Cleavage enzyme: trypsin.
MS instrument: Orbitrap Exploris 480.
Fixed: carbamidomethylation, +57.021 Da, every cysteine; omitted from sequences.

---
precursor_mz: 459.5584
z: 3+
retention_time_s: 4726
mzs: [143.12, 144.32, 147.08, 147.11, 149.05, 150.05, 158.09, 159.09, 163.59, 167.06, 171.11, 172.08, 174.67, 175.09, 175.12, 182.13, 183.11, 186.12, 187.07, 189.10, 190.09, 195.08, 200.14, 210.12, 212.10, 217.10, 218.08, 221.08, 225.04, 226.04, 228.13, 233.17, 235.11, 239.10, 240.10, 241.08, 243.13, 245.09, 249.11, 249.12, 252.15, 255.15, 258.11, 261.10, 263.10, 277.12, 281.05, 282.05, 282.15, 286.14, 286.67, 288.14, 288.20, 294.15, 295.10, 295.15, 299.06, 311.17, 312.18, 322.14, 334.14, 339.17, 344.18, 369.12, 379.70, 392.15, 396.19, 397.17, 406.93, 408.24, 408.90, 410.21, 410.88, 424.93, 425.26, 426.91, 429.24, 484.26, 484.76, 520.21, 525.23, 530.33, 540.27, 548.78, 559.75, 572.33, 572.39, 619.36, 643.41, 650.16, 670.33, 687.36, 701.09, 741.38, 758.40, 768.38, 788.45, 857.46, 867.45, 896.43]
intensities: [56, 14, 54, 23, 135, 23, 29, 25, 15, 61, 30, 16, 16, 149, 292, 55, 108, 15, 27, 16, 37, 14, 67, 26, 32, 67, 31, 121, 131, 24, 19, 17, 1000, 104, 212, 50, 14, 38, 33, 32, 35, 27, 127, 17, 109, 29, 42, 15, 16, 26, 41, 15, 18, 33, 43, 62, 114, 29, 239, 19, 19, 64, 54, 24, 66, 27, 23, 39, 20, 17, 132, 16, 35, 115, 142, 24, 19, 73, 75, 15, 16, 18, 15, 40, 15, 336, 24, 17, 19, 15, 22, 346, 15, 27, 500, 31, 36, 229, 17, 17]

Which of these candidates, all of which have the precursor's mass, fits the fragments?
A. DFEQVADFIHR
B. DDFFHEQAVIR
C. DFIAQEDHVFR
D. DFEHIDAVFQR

Chosen: A (DFEQVADFIHR). How many b and y ions does each candidate match? 14 for A, 2 for B, 2 for C and 3 for D.

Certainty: almost certain, 99%
Fragment ions: int VA-CO at 143.12; y1-NH3 at 158.09; int VA at 171.11; y1 at 175.12; int AD at 187.07; int QV-CO at 200.14; int QV at 228.13; a2 at 235.11; int EQ-H2O at 240.10; b2-H2O at 245.09; int FE-CO at 249.12; int EQ at 258.11; b2 at 263.10; int FE at 277.12; int VAD at 286.14; y4++ at 286.67; y2-NH3 at 295.15; y2 at 312.18; int ADF at 334.14; y5++ at 344.18; y6++ at 379.70; b3 at 392.15; y3-NH3 at 408.24; y3 at 425.26; y7++ at 429.24; y8-H2O++ at 484.26; y8-NH3++ at 484.76; b4 at 520.21; y9-H2O++ at 548.78; y4 at 572.33; y5-NH3 at 670.33; y5 at 687.36; y6 at 758.40; y7 at 857.46